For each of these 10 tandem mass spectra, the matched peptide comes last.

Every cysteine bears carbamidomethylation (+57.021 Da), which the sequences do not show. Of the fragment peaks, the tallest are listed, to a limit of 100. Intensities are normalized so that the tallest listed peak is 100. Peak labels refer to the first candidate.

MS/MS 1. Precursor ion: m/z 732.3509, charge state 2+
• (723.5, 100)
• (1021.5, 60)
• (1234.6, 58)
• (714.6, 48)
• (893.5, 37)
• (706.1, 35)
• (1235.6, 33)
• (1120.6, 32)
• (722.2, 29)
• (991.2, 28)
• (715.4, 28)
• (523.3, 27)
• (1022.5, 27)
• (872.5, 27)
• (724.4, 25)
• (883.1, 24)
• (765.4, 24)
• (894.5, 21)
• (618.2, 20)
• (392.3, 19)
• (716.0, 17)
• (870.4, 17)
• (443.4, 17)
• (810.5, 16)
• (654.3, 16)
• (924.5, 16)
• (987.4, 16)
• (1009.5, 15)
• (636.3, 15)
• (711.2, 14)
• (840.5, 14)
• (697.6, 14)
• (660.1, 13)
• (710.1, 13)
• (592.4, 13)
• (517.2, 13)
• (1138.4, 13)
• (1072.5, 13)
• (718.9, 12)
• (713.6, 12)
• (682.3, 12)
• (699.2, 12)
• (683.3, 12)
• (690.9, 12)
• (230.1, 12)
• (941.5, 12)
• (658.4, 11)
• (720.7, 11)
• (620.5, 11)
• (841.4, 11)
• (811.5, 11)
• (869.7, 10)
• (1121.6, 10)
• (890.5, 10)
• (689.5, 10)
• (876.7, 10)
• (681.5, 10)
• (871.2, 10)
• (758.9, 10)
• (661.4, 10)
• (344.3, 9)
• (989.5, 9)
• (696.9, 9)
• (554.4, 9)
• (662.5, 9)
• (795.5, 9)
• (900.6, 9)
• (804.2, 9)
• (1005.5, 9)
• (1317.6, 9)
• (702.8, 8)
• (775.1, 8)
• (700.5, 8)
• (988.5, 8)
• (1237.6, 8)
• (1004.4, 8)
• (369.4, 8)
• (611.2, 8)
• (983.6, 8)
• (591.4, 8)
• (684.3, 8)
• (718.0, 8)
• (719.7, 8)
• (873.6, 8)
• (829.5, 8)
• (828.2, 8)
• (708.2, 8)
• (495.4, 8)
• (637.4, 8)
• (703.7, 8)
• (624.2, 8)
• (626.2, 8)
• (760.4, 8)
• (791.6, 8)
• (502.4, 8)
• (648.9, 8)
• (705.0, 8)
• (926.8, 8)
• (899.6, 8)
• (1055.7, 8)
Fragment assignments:
- 392.3: y3 +NMK
- 523.3: y4 +M
- 636.3: y5 +L
- 765.4: y6 +E
- 893.5: y7 +Q
- 1021.5: y8 +Q
- 1120.6: y9 +V
- 1234.6: y10 +N
- 230.1: b2 +TQ
- 344.3: b3 +N
- 443.4: b4 +V
- 941.5: b8
- 1072.5: b9 +M
- 1317.6: b11 +NM
- 502.4: y8-H2O^2
- 554.4: b5-NH3
- 810.5: b7-H2O
- 924.5: b8-NH3
- 1055.7: b9-NH3
- 723.5: precursor-H2O^2
- 637.4: y5+i
- 811.5: b7-H2O+i
- 894.5: y7+i
- 1022.5: y8+i
- 1121.6: y9+i
- 1235.6: y10+i
Possible sequences:
  TQNVQQELMNMK (very strong)
Share of listed intensity explained: 40%

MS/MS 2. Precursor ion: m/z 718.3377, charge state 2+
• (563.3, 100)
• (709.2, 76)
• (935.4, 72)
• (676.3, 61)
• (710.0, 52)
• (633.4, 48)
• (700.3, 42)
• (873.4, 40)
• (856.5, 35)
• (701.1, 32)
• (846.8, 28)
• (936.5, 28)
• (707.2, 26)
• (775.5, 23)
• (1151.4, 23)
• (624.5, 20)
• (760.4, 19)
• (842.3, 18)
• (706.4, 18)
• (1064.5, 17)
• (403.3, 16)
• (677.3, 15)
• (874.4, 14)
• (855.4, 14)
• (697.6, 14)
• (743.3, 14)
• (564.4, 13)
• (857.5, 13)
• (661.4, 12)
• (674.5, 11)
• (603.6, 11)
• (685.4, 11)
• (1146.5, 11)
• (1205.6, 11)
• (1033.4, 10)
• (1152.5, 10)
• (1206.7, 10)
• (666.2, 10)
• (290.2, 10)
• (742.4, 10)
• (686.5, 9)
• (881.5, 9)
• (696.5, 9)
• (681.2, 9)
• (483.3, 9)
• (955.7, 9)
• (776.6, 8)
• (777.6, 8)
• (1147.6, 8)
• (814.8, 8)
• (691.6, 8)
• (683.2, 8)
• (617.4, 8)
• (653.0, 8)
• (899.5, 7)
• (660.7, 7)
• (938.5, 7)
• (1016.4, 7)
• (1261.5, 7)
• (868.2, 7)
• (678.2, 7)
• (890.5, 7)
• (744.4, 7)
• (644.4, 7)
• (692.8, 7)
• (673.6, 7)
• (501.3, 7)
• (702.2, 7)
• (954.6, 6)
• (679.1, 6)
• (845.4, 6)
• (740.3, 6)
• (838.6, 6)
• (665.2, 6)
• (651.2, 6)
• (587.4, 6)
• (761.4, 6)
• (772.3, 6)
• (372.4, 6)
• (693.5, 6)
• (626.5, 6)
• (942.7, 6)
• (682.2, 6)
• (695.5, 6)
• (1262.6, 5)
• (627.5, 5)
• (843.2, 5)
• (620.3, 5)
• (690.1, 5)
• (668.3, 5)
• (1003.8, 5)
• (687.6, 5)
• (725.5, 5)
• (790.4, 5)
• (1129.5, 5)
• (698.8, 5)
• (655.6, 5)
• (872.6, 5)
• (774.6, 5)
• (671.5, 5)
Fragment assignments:
- 290.2: y2 +DR
- 403.3: y3 +L
- 563.3: y4 +C
- 676.3: y5 +I
- 775.5: y6 +V
- 935.4: y7 +C
- 1064.5: y8 +E
- 1151.4: y9 +S
- 633.4: y10^2 +N
- 501.3: b5
- 760.4: b7 +CV
- 873.4: b8 +I
- 1033.4: b9 +C
- 1146.5: b10 +L
- 1261.5: b11 +D
- 624.5: y10-H2O^2
- 483.3: b5-H2O
- 742.4: b7-H2O
- 743.3: b7-NH3
- 855.4: b8-H2O
- 1016.4: b9-NH3
- 1129.5: b10-NH3
- 845.4: a8
- 709.2: precursor-H2O^2
- 564.4: y4+i
- 677.3: y5+i
- 744.4: b7-NH3+i
- 761.4: b7+i
- 776.6: y6+i
- 874.4: b8+i
- 936.5: y7+i
- 1147.6: b10+i
- 1152.5: y9+i
- 1262.6: b11+i
Possible sequences:
  GLNSECVICLDR (very strong)
Share of listed intensity explained: 52%

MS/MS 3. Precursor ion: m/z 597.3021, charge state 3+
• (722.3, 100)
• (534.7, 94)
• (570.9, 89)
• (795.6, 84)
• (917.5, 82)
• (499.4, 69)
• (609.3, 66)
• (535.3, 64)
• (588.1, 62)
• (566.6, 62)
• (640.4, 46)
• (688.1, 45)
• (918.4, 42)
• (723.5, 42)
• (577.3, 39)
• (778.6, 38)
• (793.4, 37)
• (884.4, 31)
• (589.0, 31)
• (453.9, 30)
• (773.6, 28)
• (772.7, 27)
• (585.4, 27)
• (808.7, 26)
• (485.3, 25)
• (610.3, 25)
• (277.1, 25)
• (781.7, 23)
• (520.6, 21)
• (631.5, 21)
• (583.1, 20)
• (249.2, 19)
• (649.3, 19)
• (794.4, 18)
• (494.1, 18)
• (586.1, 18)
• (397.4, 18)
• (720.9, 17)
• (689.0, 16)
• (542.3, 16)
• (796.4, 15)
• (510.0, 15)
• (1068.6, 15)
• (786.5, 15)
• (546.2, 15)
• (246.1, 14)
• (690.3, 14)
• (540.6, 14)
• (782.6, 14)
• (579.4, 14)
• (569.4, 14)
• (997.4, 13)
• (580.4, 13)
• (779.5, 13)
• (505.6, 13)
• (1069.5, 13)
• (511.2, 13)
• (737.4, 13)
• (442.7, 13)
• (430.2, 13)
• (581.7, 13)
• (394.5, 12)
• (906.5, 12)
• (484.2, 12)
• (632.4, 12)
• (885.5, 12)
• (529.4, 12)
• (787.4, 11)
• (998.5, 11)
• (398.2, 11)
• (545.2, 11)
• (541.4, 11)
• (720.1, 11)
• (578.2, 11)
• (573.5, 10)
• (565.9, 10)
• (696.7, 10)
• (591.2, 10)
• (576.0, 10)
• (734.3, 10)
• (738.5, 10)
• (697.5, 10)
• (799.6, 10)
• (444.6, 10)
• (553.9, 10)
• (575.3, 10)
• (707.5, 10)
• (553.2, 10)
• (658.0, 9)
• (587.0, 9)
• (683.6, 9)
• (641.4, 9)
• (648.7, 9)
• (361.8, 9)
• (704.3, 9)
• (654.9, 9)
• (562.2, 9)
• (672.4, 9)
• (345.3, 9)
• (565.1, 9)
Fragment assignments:
- 246.1: y2 +AR
- 609.3: y5 +DM(ox)T
- 722.3: y6 +L
- 793.4: y7 +A
- 906.5: y8 +L
- 453.9: y8^2
- 884.4: b9
- 442.7: b9^2
- 997.4: b10 +L
- 499.4: b10^2
- 1068.6: b11 +A
- 534.7: b11^2
- 808.7: b16^2
- 610.3: y5+i
- 723.5: y6+i
- 794.4: y7+i
- 885.5: b9+i
Possible sequences:
  AADHIGGYVLALDM(ox)TAR (very strong)
Share of listed intensity explained: 27%

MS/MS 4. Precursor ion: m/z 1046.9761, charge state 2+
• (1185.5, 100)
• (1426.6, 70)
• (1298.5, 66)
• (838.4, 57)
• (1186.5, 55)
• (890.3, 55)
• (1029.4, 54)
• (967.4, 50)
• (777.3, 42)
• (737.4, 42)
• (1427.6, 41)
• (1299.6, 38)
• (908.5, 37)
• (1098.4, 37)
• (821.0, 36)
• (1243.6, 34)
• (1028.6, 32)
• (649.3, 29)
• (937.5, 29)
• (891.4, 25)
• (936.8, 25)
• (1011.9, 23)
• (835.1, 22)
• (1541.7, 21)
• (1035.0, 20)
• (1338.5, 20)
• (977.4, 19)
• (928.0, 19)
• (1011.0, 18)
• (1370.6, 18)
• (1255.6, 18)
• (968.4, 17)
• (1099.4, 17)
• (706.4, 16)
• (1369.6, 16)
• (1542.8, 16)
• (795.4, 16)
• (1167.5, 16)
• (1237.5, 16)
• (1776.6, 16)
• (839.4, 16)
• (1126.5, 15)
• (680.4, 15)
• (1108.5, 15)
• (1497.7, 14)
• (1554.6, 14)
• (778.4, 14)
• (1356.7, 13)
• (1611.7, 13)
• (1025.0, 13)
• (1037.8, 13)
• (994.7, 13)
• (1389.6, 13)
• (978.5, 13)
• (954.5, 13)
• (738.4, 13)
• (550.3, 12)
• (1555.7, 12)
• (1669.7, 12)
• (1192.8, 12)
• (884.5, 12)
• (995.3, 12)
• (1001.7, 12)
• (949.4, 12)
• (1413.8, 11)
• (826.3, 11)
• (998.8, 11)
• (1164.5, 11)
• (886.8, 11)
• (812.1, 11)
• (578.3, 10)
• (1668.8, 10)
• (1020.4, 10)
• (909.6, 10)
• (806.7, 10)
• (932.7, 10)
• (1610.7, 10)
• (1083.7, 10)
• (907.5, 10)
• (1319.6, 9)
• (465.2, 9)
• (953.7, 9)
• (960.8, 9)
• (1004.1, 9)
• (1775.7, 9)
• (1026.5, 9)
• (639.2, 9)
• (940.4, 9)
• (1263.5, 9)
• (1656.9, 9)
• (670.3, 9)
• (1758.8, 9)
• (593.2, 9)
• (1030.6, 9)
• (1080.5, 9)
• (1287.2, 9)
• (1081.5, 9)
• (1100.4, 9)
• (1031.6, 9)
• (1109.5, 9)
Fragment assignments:
- 465.2: y4
- 593.2: y5 +Q
- 680.4: y6 +S
- 737.4: y7 +G
- 838.4: y8 +T
- 967.4: y9 +E
- 1098.4: y10 +M
- 1185.5: y11 +S
- 1298.5: y12 +L
- 1369.6: y13 +A
- 1426.6: y14 +G
- 1497.7: y15 +A
- 1554.6: y16 +G
- 1611.7: y17 +G
- 1668.8: y18 +G
- 795.4: b10
- 995.3: b12 +LS
- 1126.5: b13 +M
- 1255.6: b14 +E
- 1356.7: b15 +T
- 1775.7: b19
- 949.4: y9-H2O
- 1167.5: y11-H2O
- 578.3: b7-H2O
- 649.3: b8-H2O
- 706.4: b9-H2O
- 777.3: b10-H2O
- 890.3: b11-H2O
- 977.4: b12-H2O
- 1108.5: b13-H2O
- 1237.5: b14-H2O
- 1338.5: b15-H2O
- 1610.7: b18-H2O
- 639.2: a8
- 908.5: b11 or y19^2
- 1037.8: precursor-H2O^2
- 738.4: y7+i
- 778.4: b10-H2O+i
- 839.4: y8+i
- 891.4: b11-H2O+i
- 968.4: y9+i
- 978.5: b12-H2O+i
- 1099.4: y10+i
- 1109.5: b13-H2O+i
- 1186.5: y11+i
- 1299.6: y12+i
- 1427.6: y14+i
- 1555.7: y16+i
- 1669.7: y18+i
Possible sequences:
  GYGFGGGAGALSMETGSQFGNK (very strong)
Share of listed intensity explained: 62%

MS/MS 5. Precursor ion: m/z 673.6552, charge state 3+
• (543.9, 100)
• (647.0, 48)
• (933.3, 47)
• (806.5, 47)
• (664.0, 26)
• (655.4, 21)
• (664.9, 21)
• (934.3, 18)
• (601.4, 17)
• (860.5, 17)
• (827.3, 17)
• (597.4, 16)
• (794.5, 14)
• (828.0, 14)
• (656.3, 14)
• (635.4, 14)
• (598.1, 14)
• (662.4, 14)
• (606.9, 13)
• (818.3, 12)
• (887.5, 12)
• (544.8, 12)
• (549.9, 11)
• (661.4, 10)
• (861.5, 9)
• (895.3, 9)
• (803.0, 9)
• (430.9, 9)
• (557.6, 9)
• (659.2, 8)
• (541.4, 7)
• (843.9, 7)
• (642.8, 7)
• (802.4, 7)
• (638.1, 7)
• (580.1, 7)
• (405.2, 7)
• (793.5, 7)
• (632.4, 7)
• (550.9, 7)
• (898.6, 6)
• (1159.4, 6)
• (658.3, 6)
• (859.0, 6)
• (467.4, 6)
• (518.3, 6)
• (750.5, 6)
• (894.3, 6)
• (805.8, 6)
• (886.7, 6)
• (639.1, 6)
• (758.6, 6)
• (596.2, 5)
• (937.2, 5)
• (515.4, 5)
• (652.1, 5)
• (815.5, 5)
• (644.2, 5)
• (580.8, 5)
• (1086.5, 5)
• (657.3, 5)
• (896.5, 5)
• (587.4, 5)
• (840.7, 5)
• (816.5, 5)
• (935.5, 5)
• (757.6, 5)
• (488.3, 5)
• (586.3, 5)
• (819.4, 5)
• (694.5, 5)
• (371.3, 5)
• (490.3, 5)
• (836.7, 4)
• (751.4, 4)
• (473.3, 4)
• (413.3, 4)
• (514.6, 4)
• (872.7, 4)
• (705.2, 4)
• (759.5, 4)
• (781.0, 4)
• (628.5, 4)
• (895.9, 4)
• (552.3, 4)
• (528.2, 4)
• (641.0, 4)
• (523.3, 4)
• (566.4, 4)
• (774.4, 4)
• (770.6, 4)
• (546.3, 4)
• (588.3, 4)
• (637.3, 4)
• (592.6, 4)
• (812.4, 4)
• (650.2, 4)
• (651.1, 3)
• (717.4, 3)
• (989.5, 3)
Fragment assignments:
- 488.3: y4
- 587.4: y5 +V
- 860.5: y7 +WS
- 430.9: y7^2
- 989.5: y8 +E
- 1086.5: y9 +P
- 543.9: y9^2
- 601.4: y10^2 +D
- 827.3: y14^2
- 635.4: y16^3 +IH
- 818.3: b7
- 933.3: b8 +D
- 1159.4: b10 +PE
- 819.4: b7+i
- 861.5: y7+i
- 934.3: b8+i
Possible sequences:
  DIHHEADDPEWSVNVKK (very strong)
Share of listed intensity explained: 31%

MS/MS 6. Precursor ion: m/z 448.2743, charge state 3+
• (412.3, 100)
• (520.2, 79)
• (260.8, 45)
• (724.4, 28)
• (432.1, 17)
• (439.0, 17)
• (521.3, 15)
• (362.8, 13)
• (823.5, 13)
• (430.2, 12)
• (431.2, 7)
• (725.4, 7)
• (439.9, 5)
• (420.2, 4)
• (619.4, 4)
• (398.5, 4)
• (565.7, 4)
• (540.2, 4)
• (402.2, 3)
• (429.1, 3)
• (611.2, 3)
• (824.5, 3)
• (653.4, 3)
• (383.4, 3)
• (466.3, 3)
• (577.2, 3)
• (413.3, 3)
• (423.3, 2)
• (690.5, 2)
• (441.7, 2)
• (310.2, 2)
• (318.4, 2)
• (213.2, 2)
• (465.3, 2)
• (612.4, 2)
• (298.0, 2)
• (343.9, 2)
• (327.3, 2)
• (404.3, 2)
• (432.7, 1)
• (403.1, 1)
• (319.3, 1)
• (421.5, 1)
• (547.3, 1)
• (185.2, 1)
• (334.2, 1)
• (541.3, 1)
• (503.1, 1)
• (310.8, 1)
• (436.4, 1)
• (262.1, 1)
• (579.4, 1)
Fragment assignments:
- 520.2: y4
- 260.8: y4^2
- 619.4: y5 +V
- 690.5: y6 +A
- 402.2: y7^2 +L
- 565.7: y10^2 +DLV
- 540.2: b5
- 653.4: b6 +L
- 724.4: b7 +A
- 362.8: b7^2
- 823.5: b8 +V
- 412.3: b8^2
- 521.3: y4+i
- 541.3: b5+i
- 725.4: b7+i
- 824.5: b8+i
Possible sequences:
  VIDLVLAVPFTR (very strong)
Share of listed intensity explained: 73%

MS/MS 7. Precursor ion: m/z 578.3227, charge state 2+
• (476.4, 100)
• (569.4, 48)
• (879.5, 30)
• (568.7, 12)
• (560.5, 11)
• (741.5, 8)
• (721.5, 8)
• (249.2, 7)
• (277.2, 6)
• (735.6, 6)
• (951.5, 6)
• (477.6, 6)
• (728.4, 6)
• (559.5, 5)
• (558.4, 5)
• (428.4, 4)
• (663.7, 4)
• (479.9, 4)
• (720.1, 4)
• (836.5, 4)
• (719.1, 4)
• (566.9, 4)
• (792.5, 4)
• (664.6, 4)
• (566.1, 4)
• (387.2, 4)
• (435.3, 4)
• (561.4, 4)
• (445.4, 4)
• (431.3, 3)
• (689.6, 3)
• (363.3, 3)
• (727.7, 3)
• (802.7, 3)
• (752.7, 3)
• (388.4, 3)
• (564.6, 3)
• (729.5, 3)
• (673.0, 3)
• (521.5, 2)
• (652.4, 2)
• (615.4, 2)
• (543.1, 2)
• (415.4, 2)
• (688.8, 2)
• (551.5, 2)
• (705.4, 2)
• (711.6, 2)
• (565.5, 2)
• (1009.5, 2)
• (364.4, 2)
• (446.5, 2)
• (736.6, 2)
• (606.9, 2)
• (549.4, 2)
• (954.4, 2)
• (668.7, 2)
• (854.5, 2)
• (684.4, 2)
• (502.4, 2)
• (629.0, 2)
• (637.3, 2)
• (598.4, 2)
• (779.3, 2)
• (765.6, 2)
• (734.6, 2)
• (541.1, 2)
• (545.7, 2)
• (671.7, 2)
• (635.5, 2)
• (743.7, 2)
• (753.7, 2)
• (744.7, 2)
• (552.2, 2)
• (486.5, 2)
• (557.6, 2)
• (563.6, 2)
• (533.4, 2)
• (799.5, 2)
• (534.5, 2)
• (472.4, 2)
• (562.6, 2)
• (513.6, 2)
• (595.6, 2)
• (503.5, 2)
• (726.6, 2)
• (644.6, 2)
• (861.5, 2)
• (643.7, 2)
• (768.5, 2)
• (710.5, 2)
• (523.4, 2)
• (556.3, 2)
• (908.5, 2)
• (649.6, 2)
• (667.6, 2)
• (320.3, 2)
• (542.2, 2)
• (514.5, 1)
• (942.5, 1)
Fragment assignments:
- 445.4: y4
- 558.4: y5 +I
- 705.4: y6 +F
- 792.5: y7 +S
- 879.5: y8 +S
- 277.2: b2 +LY
- 1009.5: b9
- 249.2: a2
- 569.4: precursor-H2O^2
Possible sequences:
  LYSSFIQVAK (very strong)
Share of listed intensity explained: 23%

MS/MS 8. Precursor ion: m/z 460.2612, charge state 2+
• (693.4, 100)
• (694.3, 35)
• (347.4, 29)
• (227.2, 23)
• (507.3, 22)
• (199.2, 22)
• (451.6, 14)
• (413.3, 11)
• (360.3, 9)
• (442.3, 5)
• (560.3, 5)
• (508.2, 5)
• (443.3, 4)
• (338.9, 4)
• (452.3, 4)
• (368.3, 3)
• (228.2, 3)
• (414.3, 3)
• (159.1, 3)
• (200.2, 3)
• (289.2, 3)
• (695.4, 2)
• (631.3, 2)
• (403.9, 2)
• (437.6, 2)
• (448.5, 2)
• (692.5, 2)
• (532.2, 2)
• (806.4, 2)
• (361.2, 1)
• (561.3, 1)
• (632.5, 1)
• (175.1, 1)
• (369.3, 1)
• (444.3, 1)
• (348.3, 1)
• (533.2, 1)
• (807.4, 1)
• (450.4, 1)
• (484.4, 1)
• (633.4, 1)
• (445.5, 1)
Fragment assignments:
- 175.1: y1 +R
- 289.2: y2 +N
- 360.3: y3 +A
- 507.3: y4 +F
- 693.4: y5 +W
- 347.4: y5^2
- 403.9: y6^2 +L
- 227.2: b2 +LL
- 413.3: b3 +W
- 560.3: b4 +F
- 631.3: b5 +A
- 199.2: a2
- 451.6: precursor-H2O^2
- 159.1: imm W
- 361.2: y3+i
- 414.3: b3+i
- 508.2: y4+i
- 561.3: b4+i
- 694.3: y5+i
Possible sequences:
  LLWFANR (very strong)
Share of listed intensity explained: 86%

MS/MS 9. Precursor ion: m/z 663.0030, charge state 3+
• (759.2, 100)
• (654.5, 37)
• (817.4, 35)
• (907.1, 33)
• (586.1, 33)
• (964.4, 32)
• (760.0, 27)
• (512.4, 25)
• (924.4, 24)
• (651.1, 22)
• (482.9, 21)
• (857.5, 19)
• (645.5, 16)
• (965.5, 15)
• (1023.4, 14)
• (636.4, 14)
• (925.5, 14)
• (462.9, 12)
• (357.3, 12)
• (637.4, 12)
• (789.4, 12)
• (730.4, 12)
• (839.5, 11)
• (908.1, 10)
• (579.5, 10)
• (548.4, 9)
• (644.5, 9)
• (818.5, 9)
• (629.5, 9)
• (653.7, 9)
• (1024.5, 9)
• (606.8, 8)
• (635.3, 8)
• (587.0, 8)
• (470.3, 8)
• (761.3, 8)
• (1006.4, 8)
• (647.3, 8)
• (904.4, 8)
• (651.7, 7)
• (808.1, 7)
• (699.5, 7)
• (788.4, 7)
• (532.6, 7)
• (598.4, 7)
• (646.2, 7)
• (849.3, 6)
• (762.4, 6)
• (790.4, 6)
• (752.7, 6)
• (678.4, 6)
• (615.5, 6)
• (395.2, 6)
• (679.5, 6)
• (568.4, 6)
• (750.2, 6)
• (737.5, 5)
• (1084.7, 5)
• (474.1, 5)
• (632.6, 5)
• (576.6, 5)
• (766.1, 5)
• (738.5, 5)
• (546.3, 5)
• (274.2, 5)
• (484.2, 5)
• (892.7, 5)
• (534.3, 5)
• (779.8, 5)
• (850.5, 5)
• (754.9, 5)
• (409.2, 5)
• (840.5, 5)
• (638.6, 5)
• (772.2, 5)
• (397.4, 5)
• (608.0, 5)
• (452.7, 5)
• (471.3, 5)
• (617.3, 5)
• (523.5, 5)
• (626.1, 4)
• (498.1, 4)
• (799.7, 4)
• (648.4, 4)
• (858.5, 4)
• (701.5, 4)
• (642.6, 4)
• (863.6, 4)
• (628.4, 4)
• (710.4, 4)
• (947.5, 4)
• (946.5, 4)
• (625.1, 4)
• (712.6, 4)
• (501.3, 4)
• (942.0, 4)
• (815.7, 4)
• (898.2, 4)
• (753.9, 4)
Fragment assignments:
- 274.2: y2 +VR
- 501.3: y4 +QV
- 730.4: y6 +DN
- 817.4: y7 +S
- 964.4: y8 +F
- 482.9: y8^2
- 534.3: b4
- 647.3: b5 +L
- 761.3: b6 +N
- 924.4: b7 +Y
- 462.9: b7^2
- 1023.4: b8 +V
- 512.4: b8^2
- 586.1: b9^2 +F
- 629.5: b10^2 +S
- 857.5: b14^2
- 907.1: b15^2 +V
- 839.5: y14-H2O^2
- 818.5: y7+i
- 925.5: b7+i
- 965.5: y8+i
- 1024.5: b8+i
Possible sequences:
  YQELLNYVFSDNQVVR (very strong)
Share of listed intensity explained: 36%

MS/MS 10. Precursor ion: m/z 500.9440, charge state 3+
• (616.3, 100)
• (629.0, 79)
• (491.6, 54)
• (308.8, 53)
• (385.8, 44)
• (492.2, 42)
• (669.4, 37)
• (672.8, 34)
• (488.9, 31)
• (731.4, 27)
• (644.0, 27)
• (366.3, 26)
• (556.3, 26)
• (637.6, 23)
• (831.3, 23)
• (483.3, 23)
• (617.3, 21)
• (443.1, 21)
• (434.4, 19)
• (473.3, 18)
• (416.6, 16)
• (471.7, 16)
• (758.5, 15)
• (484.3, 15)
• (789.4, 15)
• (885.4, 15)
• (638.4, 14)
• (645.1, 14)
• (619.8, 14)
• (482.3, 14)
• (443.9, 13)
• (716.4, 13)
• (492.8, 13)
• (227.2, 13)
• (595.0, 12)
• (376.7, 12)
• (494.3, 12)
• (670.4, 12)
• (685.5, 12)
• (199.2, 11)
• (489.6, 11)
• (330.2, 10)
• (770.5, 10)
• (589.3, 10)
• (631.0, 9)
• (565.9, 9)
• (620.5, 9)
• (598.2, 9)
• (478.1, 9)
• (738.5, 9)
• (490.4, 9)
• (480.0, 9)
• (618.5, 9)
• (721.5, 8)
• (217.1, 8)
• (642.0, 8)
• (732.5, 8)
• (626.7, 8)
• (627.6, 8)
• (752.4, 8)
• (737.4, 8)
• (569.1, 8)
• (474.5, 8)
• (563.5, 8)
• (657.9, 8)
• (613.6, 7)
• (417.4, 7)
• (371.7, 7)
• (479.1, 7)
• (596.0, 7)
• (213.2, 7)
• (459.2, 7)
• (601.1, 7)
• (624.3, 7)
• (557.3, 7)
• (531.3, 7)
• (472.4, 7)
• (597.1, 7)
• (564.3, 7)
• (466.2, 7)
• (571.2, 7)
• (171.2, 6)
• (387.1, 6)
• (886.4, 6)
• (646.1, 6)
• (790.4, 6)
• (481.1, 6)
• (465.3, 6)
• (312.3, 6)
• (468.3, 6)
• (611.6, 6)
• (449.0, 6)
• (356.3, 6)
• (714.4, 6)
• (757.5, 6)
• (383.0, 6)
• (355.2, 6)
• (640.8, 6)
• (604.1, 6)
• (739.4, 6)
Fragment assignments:
- 616.3: y6
- 308.8: y6^2
- 731.4: y7 +D
- 366.3: y7^2
- 416.6: y8^2 +T
- 473.3: y9^2 +L
- 227.2: b2 +IL
- 356.3: b3 +E
- 556.3: b5 +AE
- 669.4: b6 +L
- 770.5: b7 +T
- 385.8: b7^2
- 885.4: b8 +D
- 491.6: b9^2 +P
- 629.0: y12-H2O^2
- 199.2: a2
- 557.3: b5+i
- 617.3: y6+i
- 670.4: b6+i
- 732.5: y7+i
- 886.4: b8+i
Possible sequences:
  ILEAELTDPSAITK (very strong)
Share of listed intensity explained: 41%

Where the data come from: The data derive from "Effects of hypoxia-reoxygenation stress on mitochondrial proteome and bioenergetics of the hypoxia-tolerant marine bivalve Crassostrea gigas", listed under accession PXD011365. Organism of origin: Magallana gigas. Proteins were proteolysed with trypsin. Fragment masses are of low resolution, good to about 0.5 m/z.